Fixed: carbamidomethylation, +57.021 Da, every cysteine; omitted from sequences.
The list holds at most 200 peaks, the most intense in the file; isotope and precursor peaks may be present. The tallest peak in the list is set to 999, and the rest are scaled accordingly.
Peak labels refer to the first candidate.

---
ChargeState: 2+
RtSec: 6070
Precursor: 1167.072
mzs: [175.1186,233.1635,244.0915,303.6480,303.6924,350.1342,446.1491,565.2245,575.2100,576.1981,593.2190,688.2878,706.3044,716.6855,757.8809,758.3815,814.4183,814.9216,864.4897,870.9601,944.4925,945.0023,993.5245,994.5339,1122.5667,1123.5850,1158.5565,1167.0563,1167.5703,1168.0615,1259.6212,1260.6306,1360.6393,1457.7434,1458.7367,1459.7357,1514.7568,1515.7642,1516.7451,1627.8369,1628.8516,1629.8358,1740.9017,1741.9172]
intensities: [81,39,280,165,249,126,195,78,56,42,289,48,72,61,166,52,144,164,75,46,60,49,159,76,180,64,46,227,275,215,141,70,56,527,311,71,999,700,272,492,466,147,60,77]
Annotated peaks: 175.1186 y1; 864.4897 y7; 993.5245 y8; 1122.5667 y9; 1259.6212 y10; 1457.7434 y12; 1514.7568 y13; 757.8809 y13 2+; 1627.8369 y14; 814.4183 y14 2+; 1740.9017 y15; 870.9601 y15 2+; 944.4925 y16 2+; 244.0915 b2; 446.1491 b4; 593.2190 b5; 706.3044 b6; 575.2100 b5-H2O; 576.1981 b5-NH3; 688.2878 b6-H2O; 565.2245 a5; 1158.5565 p-NH3 2+; 350.1342 SDF internal; 758.3815 y13 2+ iso1; 814.9216 y14 2+ iso1; 945.0023 y16 2+ iso1; 994.5339 y8 iso1; 1260.6306 y10 iso1; 1458.7367 y12 iso1; 1459.7357 y12 iso2; 1515.7642 y13 iso1; 1628.8516 y14 iso1; 1741.9172 y15 iso1
Candidate peptides:
#1 DQSDFILGPTHEETFTNLIR	99%
PTMs: none
Formula: C103H157N27O35
Monoisotopic mass: 2332.1335 Da
Bond coverage: 11 of 19
Source protein: Proline--tRNA ligase (proS, Q8DSJ9)
Residues: 100-119
Protein's organism: Streptococcus mutans
Order not shown by the fragments: D1-Q2, S3-D4, P9-T10, T14-I19

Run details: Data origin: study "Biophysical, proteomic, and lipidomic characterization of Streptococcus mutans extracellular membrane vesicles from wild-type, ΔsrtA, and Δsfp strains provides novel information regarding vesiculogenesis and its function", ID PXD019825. Derived from Streptococcus mutans serotype C. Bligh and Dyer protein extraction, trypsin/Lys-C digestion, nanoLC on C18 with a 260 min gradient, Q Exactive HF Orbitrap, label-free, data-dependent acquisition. Sample details: material: cytoplasmic membrane; medium: Terleckyj defined medium; genotype: wild type. Proteolysis: trypsin. MS instrument: Q Exactive HF.